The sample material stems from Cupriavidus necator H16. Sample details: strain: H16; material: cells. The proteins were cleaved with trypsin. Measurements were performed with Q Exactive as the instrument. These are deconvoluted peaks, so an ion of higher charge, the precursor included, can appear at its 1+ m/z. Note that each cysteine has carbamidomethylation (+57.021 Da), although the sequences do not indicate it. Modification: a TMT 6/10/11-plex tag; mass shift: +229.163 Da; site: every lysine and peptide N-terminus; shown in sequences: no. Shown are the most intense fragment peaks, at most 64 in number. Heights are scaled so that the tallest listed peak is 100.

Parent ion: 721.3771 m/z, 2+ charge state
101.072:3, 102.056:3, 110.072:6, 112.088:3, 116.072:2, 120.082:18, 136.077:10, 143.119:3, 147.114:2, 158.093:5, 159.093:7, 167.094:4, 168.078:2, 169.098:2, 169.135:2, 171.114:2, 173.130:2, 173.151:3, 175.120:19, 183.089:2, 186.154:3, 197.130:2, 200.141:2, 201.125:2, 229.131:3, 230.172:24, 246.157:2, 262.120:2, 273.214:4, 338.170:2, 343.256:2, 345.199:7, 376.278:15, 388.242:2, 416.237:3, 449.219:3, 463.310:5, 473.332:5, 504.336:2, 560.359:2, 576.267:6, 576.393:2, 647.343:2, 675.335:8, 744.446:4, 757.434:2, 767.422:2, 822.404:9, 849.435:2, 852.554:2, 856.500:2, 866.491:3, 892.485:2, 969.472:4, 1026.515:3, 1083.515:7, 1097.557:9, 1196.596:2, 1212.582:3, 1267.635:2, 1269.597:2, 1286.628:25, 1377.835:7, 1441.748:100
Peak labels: 175.120 -> y1, 246.157 -> y2, 767.422 -> y6, 866.491 -> y7, 1026.515 -> y8, 1097.557 -> y9, 345.199 -> b1, 416.237 -> b2, 576.267 -> b3, 675.335 -> b4, 822.404 -> b5, 969.472 -> b6, 1083.515 -> b7, 1196.596 -> b8, 1267.635 -> b9, 158.093 -> y1-NH3, 229.131 -> y2-NH3, 388.242 -> a2, 647.343 -> a4, 1441.748 -> prec, 112.088 -> imm. R-NH3, 120.082 -> imm. F, 230.172 -> cleaved tag
Best match: DACVFFNIAR
Confidence: 0.99
Mods: only the fixed ones | Elemental formula: C62[13C]4H101N16[15N]O17S | Mass error: +0.7 ppm | Matched intensity: 61% | Source protein: Nitrous-oxide reductase (nosZ, Q59105) | Organism: Cupriavidus necator | Precursor neutral mass: 1440.740 Da